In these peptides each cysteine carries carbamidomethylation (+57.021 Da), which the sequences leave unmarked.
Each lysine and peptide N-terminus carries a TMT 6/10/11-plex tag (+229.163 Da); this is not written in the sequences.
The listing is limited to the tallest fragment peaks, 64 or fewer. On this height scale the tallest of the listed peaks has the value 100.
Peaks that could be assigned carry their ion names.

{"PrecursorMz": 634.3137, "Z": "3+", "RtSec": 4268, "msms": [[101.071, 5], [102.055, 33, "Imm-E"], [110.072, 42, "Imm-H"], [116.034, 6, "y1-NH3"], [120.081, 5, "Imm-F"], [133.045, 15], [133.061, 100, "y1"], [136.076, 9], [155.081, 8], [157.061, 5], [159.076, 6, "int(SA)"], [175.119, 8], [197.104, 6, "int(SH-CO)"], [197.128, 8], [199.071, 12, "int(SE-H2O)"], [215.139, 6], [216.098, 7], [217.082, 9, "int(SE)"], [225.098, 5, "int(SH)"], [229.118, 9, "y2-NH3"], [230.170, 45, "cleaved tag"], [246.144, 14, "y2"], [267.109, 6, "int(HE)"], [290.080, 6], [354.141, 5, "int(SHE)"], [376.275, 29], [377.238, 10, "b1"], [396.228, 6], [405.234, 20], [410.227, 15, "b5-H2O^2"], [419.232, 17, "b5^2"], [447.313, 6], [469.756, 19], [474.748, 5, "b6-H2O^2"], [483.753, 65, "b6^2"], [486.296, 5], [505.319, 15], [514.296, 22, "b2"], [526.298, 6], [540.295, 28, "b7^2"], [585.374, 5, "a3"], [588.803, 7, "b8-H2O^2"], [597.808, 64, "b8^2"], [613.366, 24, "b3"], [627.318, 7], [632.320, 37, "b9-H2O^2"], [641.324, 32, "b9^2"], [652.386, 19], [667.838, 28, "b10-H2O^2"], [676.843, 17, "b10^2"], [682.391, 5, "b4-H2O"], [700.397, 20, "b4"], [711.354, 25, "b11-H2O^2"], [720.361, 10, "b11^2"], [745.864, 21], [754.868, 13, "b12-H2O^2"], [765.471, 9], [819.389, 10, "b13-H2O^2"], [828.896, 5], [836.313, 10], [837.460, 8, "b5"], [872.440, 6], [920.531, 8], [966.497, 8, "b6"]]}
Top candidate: FHVSHELDSASSEIN
Reliability: almost certain, 99%
Molecular formula: C79[13C]4H126N21[15N]O29 | Share of listed intensity explained: 74% | Bonds covered: 13 of 14 | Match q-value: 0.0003 | Residues the ladder does not order: S12-E13

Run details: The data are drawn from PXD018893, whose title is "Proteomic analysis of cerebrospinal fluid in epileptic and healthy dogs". The material is from Canis lupus familiaris. Conditions of this sample: material: cerebrospinal fluid. Digestion of the proteins employed trypsin. The spectra were recorded on Q Exactive Plus.